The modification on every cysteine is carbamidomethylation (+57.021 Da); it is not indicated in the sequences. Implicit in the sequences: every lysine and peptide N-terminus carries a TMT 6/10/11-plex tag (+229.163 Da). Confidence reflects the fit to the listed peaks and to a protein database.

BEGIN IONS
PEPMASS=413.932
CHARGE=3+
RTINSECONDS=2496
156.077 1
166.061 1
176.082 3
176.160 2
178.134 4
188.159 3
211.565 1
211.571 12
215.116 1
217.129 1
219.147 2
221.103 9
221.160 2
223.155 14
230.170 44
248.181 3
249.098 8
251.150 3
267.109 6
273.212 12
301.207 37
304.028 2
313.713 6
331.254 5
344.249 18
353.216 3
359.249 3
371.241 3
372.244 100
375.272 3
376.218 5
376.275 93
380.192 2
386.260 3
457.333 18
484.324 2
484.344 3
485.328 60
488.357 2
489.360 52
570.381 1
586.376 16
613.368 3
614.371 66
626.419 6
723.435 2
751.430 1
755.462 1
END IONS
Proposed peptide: AAIEHIK 99%
Modified residues: only the fixed ones; Calculated mass: 1238.7753 Da; Matched intensity: 88%; Bond coverage: 6 of 6; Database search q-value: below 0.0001; Protein: Apolipoprotein C-I (Apoc1, P34928); Residues the ladder does not order: none
Interpreted peaks: 223.155 [internal-HI-CO], 230.170 [whole tag], 249.098 [internal-EH-H2O], 251.150 [internal-HI], 267.109 [internal-EH], 273.212 [a1], 301.207 [b1], 313.713 [y3²⁺], 344.249 [a2], 359.249 [y1-NH3], 372.244 [b2], 376.218 [b5²⁺], 376.275 [y1], 380.192 [internal-IEH], 457.333 [a3], 485.328 [b3], 489.360 [y2], 586.376 [a4], 614.371 [b4], 626.419 [y3], 723.435 [a5], 751.430 [b5], 755.462 [y4]

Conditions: The sample comes from Mus musculus. Conditions of this sample: material: liver. Digest: trypsin. Data acquired on Q Exactive HF.